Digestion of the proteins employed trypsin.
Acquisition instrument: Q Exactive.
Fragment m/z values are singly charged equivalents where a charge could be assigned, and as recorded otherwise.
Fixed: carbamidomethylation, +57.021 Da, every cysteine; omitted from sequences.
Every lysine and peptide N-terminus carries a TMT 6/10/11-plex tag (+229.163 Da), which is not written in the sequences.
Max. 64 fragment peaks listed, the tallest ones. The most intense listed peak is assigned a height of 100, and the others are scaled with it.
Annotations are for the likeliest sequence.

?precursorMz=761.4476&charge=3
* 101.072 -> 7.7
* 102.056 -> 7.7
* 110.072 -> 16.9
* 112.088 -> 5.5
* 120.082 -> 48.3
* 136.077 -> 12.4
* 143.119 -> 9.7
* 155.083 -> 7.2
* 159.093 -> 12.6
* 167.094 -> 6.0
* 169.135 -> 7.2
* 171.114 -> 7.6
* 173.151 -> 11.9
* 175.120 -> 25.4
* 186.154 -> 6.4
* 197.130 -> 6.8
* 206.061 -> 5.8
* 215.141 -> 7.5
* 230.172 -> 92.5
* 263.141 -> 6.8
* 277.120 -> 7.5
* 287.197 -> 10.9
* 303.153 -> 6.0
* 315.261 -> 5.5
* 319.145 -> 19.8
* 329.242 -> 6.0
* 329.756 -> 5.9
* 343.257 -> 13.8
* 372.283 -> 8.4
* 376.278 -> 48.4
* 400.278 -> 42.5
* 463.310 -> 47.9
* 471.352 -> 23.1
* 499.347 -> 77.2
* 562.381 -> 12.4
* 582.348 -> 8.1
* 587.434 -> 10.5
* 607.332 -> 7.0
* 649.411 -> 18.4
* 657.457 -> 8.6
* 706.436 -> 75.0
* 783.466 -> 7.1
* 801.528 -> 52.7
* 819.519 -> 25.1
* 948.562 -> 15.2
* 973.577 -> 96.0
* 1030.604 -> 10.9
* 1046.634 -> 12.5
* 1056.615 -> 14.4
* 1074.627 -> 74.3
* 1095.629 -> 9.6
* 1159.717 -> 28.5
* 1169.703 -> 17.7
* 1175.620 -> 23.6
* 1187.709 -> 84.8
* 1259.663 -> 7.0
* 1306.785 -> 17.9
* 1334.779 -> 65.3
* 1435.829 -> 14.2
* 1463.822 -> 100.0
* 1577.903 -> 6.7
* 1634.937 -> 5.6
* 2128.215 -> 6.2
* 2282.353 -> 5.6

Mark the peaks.
y1 (376.278); y2 (463.310); y3 (562.381); y4 (649.411); y5 (706.436); y6 (819.519); y7 (948.562); y8 (1095.629); b1 (587.434); b3 (801.528); b5 (973.577); b6 (1074.627); b7 (1187.709); b8 (1334.779); b9 (1463.822); b6-H2O (1056.615); b7-H2O (1169.703); a6 (1046.634); a7 (1159.717); a8 (1306.785); a9 (1435.829); IG-CO internal (143.119); IG internal (171.114); TL-H2O internal (197.130); TL internal (215.141); FE internal (277.120); imm(E) (102.056); imm(F) (120.082); tag ion (230.172)

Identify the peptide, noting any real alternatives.
KVDGDTLFEIGSVSK (0.99)

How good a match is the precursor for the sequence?
Compared with the calculated m/z (761.4452), the error amounts to +3.1 ppm.

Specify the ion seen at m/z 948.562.
m/z 948.562 = y7; the last 7 residues (EIGSVSK), charge 1+.